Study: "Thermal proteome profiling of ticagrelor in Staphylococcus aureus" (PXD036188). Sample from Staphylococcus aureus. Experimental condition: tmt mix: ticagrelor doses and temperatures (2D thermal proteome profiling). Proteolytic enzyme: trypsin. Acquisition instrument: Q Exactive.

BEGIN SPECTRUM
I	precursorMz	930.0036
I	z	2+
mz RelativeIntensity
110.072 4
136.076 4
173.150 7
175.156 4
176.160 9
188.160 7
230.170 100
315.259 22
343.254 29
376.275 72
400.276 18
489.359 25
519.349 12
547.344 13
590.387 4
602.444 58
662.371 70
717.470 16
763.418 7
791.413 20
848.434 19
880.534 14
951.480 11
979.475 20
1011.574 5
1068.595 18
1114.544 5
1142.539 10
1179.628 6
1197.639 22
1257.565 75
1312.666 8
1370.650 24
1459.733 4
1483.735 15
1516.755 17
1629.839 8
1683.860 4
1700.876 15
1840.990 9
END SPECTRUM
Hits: {"[TMT6plex]-LGFDEGMYDLIK[TMT6plex]": "99%"}
Modifications: a TMT 6/10/11-plex tag on the N-terminus and a TMT 6/10/11-plex tag on K12; Elemental formula: C80[13C]8H137N15[15N]2O24S; Calculated mass: 1857.9952 Da; Mass error: -1.4 ppm; Matched intensity: 91%; Cleavages seen: 11 of 11; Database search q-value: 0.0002; From protein: NAD-specific glutamate dehydrogenase (gluD, Q99VD0); Position in protein: 22-33; Residues whose order the peaks leave open: none
Peak annotations: 376.275 -> y1, 489.359 -> y2, 602.444 -> y3, 717.470 -> y4, 880.534 -> y5, 1011.574 -> y6, 1068.595 -> y7, 1197.639 -> y8, 1312.666 -> y9, 1459.733 -> y10, 1516.755 -> y11, 343.254 -> b1, 400.276 -> b2, 547.344 -> b3, 662.371 -> b4, 791.413 -> b5, 848.434 -> b6, 979.475 -> b7, 1142.539 -> b8, 1257.565 -> b9, 1370.650 -> b10, 1483.735 -> b11, 1179.628 -> y8-18, 315.259 -> a1, 519.349 -> a3, 763.418 -> a5, 951.480 -> a7, 1114.544 -> a8, 136.076 -> Y immonium, 230.170 -> whole tag